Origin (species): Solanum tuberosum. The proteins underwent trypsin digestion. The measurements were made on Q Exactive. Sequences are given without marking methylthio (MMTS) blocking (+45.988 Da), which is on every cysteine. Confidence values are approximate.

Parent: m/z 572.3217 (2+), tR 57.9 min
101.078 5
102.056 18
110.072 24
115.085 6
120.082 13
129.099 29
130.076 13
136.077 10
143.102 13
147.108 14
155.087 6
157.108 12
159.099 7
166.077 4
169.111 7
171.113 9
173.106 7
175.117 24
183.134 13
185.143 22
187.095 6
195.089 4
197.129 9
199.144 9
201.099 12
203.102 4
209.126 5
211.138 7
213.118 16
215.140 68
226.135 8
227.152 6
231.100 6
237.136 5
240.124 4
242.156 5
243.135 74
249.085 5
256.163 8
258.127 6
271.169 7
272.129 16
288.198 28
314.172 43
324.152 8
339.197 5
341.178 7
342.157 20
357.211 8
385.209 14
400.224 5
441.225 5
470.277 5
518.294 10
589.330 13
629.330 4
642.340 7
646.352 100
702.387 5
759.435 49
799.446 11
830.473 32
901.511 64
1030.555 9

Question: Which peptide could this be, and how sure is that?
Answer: LEAALGATEIR
Chance of being right: 0.99

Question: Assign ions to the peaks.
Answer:
175.117 → y1
518.294 → y4
589.330 → y5
646.352 → y6
759.435 → y7
830.473 → y8
901.511 → y9
1030.555 → y10
243.135 → b2
314.172 → b3
385.209 → b4
157.108 → y1-H2O
629.330 → y6-NH3
215.140 → a2
357.211 → a4
171.113 → internal LG
203.102 → internal TE-CO
231.100 → internal TE
102.056 → E immonium

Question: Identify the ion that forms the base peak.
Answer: The m/z 646.352 peak is y6, meaning the last 6 residues (GATEIR), charge 1+.

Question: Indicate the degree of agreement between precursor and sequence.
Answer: Calculation gives m/z 572.3220, hence an error of -0.6 ppm.

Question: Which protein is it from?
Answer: Malonyl-CoA:ACP transacylase (MAT) domain-containing protein (KY290_003676, A0ABQ7WVL3), residues 272 to 282 (not unique: other genes encoding it, 1).

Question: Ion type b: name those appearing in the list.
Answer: b2, b3 and b4.